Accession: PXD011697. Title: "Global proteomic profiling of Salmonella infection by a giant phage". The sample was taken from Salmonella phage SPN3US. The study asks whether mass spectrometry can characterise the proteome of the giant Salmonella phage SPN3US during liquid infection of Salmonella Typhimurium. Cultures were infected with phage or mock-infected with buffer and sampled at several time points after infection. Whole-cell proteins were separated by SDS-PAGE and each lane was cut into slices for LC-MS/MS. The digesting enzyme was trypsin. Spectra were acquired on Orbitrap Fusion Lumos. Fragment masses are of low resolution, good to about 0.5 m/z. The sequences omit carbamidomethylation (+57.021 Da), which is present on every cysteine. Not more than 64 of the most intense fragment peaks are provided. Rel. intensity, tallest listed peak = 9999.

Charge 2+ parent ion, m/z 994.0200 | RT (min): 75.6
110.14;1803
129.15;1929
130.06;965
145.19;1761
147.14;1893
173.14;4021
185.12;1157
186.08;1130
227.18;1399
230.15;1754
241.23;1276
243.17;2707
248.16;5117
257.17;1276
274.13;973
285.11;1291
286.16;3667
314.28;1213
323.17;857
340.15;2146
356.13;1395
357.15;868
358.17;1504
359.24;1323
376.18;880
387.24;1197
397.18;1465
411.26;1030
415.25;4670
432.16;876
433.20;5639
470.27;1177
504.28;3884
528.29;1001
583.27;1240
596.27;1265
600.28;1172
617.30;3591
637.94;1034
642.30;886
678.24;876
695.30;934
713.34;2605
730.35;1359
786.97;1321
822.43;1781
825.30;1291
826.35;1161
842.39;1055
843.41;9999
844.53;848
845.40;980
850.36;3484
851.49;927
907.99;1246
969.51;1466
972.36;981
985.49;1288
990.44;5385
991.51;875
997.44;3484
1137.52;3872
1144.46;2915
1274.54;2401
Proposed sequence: TALELNAHFFPELAGQTK, probability 0.99
PTMs: none | Chemical formula: C91H139N23O27 | Error: +2.2 ppm | Explained intensity: 74% | Bond coverage: 15 of 17 | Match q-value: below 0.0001 | Precursor neutral mass: 1986.025 Da | Residues the ladder does not order: T1-A2, P11-E12
Interpreted peaks: immonium H at 110.14 | y1-H2O at 129.15 | a2 at 145.19 | y1 at 147.14 | b2 at 173.14 | y2-H2O at 230.15 | y2 at 248.16 | b3 at 286.16 | y3-H2O at 358.17 | y3 at 376.18 | a4 at 387.24 | b4-H2O at 397.18 | b4 at 415.25 | y4 at 433.20 | y5 at 504.28 | b5 at 528.29 | y6-NH3 at 600.28 | y6 at 617.30 | y11 2+ at 637.94 | b6 at 642.30 | b7-H2O at 695.30 | b7 at 713.34 | y13 2+ at 730.35 | y14 2+ at 786.97 | a8 at 822.43 | y8 at 843.41 | y8 isotope at 844.53 | b8 at 850.36 | b8 isotope at 851.49 | y16 2+ at 907.99 | a9 at 969.51 | y9 at 990.44 | y9 isotope at 991.51 | b9 at 997.44 | y10 at 1137.52 | b10 at 1144.46 | y11 at 1274.54